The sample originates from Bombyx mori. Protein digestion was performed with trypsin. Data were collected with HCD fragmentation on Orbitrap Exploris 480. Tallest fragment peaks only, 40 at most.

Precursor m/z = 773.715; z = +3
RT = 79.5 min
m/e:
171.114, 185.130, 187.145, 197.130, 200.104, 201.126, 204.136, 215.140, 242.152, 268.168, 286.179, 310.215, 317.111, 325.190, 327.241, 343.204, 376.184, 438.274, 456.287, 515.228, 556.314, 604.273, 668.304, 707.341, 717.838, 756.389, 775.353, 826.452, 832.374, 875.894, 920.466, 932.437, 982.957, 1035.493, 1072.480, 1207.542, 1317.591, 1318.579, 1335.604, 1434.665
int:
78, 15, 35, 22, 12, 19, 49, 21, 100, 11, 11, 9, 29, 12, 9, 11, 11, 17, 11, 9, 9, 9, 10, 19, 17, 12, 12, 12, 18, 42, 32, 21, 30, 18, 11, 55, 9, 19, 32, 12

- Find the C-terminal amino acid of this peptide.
  Residue: lysine (K).

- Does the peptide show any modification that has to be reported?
  Negative.

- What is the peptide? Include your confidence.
  1. GLALTLSNDVQGDDGRPAYGDGK [very strong, 99%]

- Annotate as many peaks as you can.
  y2	204.136
y4	376.184
y7	707.341
y9	920.466
y10	1035.493
y12	1207.542
y12^2+	604.273
y13	1335.604
y13^2+	668.304
y14	1434.665
y14^2+	717.838
y15^2+	775.353
y16^2+	832.374
y17^2+	875.894
y18^2+	932.437
y19^2+	982.957
b2	171.114
b3	242.152
b5	456.287
y13-H2O	1317.591
y13-NH3	1318.579
b5-H2O	438.274
internal LA	185.130
internal LT-CO	187.145
internal LT-H2O	197.130
internal LS	201.126
internal LT	215.140
internal ALT-H2O	268.168
internal ALT	286.179
internal SND	317.111

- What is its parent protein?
  Low molecular mass lipoprotein 3 (LP3, Q00802), residues 115 to 137; number of other genes with the same peptide: 2.

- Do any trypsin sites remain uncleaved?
  No missed cleavages.